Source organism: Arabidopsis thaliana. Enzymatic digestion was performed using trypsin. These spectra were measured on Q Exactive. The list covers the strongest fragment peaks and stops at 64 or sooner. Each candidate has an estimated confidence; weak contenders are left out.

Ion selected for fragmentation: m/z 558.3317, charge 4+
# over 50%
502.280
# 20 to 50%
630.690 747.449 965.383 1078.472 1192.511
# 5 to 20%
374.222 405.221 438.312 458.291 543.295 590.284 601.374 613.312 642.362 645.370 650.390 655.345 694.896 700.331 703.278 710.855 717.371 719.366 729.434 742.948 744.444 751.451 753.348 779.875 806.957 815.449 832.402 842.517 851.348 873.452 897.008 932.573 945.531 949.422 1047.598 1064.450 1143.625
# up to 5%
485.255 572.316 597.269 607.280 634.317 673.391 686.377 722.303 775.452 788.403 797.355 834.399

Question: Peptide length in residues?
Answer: It contains 19 residues.

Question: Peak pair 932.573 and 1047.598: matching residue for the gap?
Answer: Gap: 115.025 | Match: aspartate (D) | Residue mass: 115.027

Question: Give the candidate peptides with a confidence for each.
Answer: {"KLVPYQIVNKDGKPYIQVK": "99%"}

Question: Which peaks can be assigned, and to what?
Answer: 374.22 = y6^2, 438.31 = b4, 601.37 = b5, 630.69 = y16^3, 645.37 = y11^2, 650.39 = y5, 686.38 = y12-NH3^2, 694.90 = y12^2, 729.43 = b6, 747.45 = y6, 751.45 = y13^2, 806.96 = y14-NH3^2, 842.52 = b7, 897.01 = y15^2, 932.57 = y8, 945.53 = y16^2, 1047.60 = y9